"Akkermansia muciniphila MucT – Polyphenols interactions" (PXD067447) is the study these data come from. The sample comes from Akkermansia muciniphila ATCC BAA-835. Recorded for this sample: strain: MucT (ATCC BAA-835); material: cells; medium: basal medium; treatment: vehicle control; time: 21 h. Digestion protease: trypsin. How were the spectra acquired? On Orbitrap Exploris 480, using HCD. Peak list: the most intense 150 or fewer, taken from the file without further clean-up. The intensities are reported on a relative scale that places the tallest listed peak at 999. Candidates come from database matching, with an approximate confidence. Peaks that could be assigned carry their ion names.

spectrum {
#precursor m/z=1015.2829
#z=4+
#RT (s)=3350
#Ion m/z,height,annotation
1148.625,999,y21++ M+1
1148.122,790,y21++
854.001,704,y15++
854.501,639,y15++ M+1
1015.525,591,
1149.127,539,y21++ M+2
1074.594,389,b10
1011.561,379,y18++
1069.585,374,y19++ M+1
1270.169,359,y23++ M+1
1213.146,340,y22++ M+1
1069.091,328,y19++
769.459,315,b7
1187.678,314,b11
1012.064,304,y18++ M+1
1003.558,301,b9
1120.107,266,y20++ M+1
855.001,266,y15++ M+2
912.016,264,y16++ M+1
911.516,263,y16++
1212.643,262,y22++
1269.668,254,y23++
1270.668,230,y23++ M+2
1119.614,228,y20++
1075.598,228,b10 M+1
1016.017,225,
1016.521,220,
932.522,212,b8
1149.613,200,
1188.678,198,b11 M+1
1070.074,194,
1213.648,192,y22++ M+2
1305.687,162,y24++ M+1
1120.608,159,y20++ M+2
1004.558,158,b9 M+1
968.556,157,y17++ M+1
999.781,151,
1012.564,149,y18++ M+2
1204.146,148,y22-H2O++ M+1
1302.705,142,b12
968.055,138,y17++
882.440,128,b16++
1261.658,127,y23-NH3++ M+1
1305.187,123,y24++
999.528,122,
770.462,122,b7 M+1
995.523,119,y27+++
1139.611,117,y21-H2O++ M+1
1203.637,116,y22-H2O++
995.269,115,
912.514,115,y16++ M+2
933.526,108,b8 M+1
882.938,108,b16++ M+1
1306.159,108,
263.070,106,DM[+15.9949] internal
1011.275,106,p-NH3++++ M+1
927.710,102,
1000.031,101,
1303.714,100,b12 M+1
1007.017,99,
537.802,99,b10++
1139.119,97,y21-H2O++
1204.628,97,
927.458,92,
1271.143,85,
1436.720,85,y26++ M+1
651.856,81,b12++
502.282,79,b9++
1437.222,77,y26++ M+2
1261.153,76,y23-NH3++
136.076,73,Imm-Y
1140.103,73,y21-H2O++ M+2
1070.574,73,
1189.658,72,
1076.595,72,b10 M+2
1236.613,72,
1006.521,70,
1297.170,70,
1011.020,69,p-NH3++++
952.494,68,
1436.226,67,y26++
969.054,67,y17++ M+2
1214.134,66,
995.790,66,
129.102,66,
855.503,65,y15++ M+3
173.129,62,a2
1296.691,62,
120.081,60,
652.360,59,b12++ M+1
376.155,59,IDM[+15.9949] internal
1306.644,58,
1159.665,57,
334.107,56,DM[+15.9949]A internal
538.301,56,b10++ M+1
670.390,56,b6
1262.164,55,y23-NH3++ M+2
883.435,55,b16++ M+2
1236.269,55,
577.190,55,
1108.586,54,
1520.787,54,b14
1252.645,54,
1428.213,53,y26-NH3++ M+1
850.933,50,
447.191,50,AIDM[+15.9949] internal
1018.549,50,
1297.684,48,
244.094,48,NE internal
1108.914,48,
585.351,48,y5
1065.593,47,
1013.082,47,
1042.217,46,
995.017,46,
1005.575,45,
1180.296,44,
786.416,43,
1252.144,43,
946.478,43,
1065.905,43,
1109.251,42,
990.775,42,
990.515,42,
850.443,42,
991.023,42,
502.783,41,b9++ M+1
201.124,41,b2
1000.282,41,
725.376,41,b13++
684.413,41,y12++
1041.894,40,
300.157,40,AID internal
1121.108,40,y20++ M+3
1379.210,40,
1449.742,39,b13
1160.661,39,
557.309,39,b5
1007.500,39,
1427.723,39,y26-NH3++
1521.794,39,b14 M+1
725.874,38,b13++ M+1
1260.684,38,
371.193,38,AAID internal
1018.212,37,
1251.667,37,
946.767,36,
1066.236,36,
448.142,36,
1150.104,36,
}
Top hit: SLAERIVYAAIDM[+15.9949]ANEGTDSIDPLEVITRAIENAKPR, 99%
Modifications: oxidation on M13 | Precursor mass error: +5.8 ppm | Bond coverage: 21 of 36 | Protein's organism: Akkermansia muciniphila